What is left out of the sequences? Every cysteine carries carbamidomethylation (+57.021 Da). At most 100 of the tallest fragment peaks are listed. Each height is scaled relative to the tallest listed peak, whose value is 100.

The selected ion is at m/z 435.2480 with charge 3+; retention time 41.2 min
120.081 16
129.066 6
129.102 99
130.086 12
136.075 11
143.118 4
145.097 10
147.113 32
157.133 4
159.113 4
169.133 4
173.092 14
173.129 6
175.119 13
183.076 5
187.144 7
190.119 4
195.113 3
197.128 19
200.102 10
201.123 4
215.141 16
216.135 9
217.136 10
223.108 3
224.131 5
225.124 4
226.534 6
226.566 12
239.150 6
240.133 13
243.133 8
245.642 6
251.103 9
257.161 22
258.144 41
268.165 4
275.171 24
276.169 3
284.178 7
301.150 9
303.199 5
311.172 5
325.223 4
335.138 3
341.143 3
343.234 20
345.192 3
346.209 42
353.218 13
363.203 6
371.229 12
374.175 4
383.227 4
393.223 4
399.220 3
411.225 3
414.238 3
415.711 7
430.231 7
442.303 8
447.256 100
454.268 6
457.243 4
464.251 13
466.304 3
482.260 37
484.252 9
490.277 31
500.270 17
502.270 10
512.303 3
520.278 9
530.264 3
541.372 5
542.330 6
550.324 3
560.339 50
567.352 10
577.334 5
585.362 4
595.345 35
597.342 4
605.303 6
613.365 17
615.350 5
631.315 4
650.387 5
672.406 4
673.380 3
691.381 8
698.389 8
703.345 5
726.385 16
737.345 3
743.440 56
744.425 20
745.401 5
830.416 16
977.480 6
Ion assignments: {"147.113": "y1", "275.171": "y2", "346.209": "y3", "447.256": "y4", "224.131": "y4 2+", "560.339": "y5", "691.381": "y6", "243.133": "b2", "371.229": "b3", "500.270": "b4", "129.102": "y1-H2O", "130.086": "y1-NH3", "257.161": "y2-H2O", "258.144": "y2-NH3", "430.231": "y4-NH3", "542.330": "y5-H2O", "225.124": "b2-H2O", "353.218": "b3-H2O", "482.260": "b4-H2O", "595.345": "b5-H2O", "726.385": "b6-H2O", "215.141": "a2", "343.234": "a3", "145.097": "TA-CO internal", "173.092": "TA internal", "200.102": "AQ internal", "301.150": "TAQ internal", "374.175": "EIM internal", "502.270": "KEIM internal"}
Candidate: ELKEIMITAQK
ID confidence: 99%
Modified residues: none
Molecular formula: C57H102N14O18S
Precursor error: +0.3 ppm
Intensity explained: 56%
Backbone bonds with an ion: 9 of 10
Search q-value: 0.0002
Source protein: Oligoendopeptidase, pepF/M3 family (Ferpe_1906, H9UEL2)
Protein positions: 471-481
Precursor neutral mass: 1302.722 Da
Stretches of unproven order: E1-L2
Looks chimeric with: LSKFPQDPAFR, charge 3, m/z 435.90; its peaks: y1 175.119, b2 201.123, y3 393.223, y4 490.277, y5 605.303, y7 830.416, y8 977.480

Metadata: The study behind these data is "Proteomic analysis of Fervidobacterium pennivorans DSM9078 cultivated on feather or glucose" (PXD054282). The sample analysed here came from Fervidobacterium pennivorans DSM 9078. Sample details: strain: DSM 9078; genome: CP003260. The digesting enzyme was trypsin. The peptides were measured on Orbitrap Exploris 480.